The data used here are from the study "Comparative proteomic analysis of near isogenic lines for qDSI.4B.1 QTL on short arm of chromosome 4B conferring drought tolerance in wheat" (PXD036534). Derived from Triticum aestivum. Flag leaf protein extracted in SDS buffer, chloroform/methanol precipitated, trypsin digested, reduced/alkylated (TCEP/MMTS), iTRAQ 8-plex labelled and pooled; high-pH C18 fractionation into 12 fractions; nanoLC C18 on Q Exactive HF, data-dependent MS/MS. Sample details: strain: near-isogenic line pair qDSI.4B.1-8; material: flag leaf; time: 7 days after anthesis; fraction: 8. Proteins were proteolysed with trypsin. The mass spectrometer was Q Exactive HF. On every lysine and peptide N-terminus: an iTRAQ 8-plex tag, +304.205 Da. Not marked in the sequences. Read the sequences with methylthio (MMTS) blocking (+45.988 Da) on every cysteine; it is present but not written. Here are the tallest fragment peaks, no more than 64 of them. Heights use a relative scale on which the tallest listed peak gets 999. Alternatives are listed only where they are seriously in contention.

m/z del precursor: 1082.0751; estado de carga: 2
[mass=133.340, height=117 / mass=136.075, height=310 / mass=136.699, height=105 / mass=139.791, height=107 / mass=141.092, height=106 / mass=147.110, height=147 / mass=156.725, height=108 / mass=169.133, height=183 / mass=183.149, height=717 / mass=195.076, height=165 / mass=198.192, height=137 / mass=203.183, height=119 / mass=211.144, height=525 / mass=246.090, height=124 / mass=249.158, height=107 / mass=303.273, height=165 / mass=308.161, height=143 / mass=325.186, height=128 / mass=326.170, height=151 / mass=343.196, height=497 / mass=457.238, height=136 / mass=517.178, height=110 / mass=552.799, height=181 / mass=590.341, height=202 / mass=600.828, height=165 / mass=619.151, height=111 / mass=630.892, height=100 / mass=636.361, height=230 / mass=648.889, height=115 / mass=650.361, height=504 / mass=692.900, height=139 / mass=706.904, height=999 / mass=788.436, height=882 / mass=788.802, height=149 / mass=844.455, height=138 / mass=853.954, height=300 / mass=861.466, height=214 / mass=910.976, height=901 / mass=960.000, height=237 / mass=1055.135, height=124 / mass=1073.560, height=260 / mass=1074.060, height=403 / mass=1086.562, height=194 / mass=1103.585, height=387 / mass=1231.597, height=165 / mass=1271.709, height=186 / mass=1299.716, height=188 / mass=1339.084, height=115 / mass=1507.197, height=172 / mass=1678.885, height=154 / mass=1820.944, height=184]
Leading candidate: GIDRDLEPVLYMNPLN (almost certain)
Chemical formula: C89[13C]7H155N24[15N]O29S
Theoretical neutral mass: 2162.1348 Da
Matched intensity: 67%
Neutral mass: 2162.136 Da
Stretches of unproven order: G1-D3, R4-D5, L6-E7, P14-N16
Assignments:
ion	m/z
b10++	706.90
b13++	910.98
b11++	788.44
PL-CO internal	183.15
PL internal	211.14
b9++	650.36
y3	343.20
p-NH3++ isotope	1074.06
b7	1103.59
Imm-Y	136.08
b12++	853.95
p-NH3++	1073.56
b5	861.47
b3	590.34
b7-NH3	1086.56
b9	1299.72
b13	1820.94
b8++	600.83
y3-NH3	326.17
y4	457.24
y3-H2O	325.19
MN internal	246.09